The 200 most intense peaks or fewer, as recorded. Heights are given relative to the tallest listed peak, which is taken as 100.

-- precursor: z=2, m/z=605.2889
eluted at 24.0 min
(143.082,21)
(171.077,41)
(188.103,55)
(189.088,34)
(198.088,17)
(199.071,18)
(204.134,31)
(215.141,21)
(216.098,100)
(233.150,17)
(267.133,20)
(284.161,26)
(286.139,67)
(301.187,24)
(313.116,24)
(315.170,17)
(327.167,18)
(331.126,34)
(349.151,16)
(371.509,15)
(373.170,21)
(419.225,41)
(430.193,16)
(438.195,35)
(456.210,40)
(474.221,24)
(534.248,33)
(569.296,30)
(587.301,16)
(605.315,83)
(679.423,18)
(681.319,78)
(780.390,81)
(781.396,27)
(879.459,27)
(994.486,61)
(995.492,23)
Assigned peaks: 204.134: y2+ | 419.225: y4+ | 534.248: y5+ | 681.319: y6+ | 780.390: y7+ | 879.459: y8+ | 994.486: y9+ | 216.098: b2+ | 331.126: b3+ | 430.193: b4+ | 315.170: y3-NH3+ | 198.088: b2-H2O+ | 199.071: b2-NH3+ | 313.116: b3-H2O+ | 188.103: a2+ | 781.396: y7+ 13C | 995.492: y9+ 13C
Assignment: NTDVVFDSQGK
Probability: 99%
Calculated monoisotopic mass: 1208.5673 Da
Matched intensity: 54%
From protein: Pantetheinase (VNN1, O95497)
Organism: Homo sapiens
Measured neutral mass: 1208.563 Da
Stretches of unproven order: N1-T2, S8-Q9, G10-K11

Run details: The biological material was derived from Homo sapiens. Cleaved with trypsin. The peptide ions were fragmented by HCD; the mass spectrometer was Orbitrap Exploris 480.